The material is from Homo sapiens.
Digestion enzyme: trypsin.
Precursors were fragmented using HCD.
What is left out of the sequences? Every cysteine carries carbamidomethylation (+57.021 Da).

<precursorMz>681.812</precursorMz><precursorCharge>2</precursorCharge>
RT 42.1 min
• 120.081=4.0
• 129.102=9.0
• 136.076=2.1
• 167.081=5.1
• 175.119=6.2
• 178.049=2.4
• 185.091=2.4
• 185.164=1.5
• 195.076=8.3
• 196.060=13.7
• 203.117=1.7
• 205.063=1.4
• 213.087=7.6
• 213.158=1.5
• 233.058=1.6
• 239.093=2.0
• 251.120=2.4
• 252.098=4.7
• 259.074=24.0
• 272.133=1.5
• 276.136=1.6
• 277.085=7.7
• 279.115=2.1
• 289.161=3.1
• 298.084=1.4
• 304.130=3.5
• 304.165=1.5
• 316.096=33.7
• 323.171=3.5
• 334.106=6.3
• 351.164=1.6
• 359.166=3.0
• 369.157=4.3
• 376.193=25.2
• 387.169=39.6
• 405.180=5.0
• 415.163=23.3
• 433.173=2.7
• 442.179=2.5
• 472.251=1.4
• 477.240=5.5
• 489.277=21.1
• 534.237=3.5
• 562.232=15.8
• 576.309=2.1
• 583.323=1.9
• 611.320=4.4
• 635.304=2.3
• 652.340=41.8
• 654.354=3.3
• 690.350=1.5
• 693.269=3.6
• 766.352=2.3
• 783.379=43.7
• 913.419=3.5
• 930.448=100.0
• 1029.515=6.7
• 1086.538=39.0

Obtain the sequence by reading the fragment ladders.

The precursor ion at m/z 681.812 carries charge 2+, so its neutral mass is 1361.609 Da.

Start at 19.018 (water plus a proton) and follow the y series from the C-terminus:
y1 175.119: +156.101 = R
y2 289.161: +114.042 = N
y3 376.193: +87.032 = S
y4 489.277: +113.084 = L/I
y5 652.340: +163.063 = Y
y6 783.379: +131.039 = M
y7 930.448: +147.069 = F
y8 1029.515: +99.067 = V
y9 1086.538: +57.023 = G
Gap from the last y ion to MH+: 276.08 = maybe E + M(+15.99); order not shown

Starting from a proton (1.007), the b series reads from the N-terminus:
b2 277.085: +276.078 = maybe E + M(+15.99); order not shown
b3 334.106: +57.021 = G
b4 433.173: +99.067 = V

So far the sequence reads {276.078}GVFMYLSNR, with masses in place of the unread parts. Leu and Ile weigh the same, so both are written L.

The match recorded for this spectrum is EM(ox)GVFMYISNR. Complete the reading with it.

- EM(ox): calculated 276.078, observed 276.078
The whole peptide comes to 1361.611 Da, against 1361.609 measured.

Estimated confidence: 99%
Assigned peaks:
120.08: imm. F
136.08: imm. Y
175.12: y1+
205.06: internal-M(ox)G
213.09: b2-CH4SO+
251.12: internal-FM-CO
259.07: b2-H2O+
272.13: y2-NH3+
277.09: b2+
279.12: internal-FM
289.16: y2+
304.13: internal-M(ox)GV
304.17: internal-GVF
316.10: b3-H2O+
334.11: b3+
359.17: y3-NH3+
376.19: y3+
405.18: a4+
415.16: b4-H2O+
433.17: b4+
442.18: internal-FMY
472.25: y4-NH3+
489.28: y4+
562.23: b5-H2O+
652.34: y5+
693.27: b6-H2O+
766.35: y6-NH3+
783.38: y6+
913.42: y7-NH3+
930.45: y7+
1029.52: y8+
1086.54: y9+